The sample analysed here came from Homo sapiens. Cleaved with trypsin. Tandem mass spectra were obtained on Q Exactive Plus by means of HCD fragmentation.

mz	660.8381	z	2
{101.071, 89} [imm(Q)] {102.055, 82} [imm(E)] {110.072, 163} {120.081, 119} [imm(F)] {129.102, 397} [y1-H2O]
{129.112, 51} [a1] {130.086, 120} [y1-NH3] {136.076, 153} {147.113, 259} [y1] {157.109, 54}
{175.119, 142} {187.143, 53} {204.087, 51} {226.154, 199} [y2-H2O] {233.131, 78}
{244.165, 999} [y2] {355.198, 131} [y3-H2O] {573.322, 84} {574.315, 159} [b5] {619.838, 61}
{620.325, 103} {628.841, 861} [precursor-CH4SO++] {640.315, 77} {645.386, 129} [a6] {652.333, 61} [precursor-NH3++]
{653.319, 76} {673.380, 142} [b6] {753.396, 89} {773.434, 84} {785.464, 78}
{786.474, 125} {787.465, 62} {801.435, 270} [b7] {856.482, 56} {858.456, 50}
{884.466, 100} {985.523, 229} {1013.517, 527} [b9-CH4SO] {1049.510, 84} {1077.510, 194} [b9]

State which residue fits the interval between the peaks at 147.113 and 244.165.
The match is proline (P): gap 97.052, residue mass 97.053.

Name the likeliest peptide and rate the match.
{"RGVFNVQM[Oxidation]EPK": "near certain"}

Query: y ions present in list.
y1 and y2.

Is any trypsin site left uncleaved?
Missed cleavages: 1; C-terminal to R1.

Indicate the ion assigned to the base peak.
The peak at m/z 244.165 is assigned to y2, which represents the last 2 residues (PK), charge 1+.